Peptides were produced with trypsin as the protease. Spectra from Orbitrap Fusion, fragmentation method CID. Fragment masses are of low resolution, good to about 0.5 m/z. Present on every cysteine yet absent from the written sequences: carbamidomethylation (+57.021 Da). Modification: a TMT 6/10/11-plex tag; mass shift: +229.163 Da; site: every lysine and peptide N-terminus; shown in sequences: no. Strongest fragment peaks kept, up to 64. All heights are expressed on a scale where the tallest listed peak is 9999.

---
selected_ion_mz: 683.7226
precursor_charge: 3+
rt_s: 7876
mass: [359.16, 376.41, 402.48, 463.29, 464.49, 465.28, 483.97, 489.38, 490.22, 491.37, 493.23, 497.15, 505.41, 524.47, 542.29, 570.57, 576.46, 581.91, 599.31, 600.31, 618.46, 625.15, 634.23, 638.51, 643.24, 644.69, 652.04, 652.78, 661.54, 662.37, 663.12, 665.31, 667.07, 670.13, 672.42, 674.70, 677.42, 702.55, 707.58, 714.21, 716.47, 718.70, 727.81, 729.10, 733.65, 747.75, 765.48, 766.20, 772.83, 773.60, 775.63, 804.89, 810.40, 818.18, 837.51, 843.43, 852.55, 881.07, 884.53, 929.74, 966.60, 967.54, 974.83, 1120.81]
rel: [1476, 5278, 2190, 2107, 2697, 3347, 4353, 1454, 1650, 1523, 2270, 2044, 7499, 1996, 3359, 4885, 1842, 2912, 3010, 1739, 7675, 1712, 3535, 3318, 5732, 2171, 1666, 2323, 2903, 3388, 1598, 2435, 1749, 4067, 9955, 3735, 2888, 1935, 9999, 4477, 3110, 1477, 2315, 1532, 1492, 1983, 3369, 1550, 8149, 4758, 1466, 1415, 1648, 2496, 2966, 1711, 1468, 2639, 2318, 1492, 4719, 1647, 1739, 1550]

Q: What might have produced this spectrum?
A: NVHFASVVNSFIEK, 0.99

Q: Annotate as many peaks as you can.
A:
mz,ion
707.58,b11-H2O++
772.83,b12++
618.46,y3
505.41,y2
643.24,b10++
376.41,y1
966.60,y6
483.97,y6++ or b7-H2O++
662.37,y10++
765.48,y4
542.29,b8++
716.47,b11++
599.31,b9++
837.51,b13++
967.54,y6 13C
852.55,y5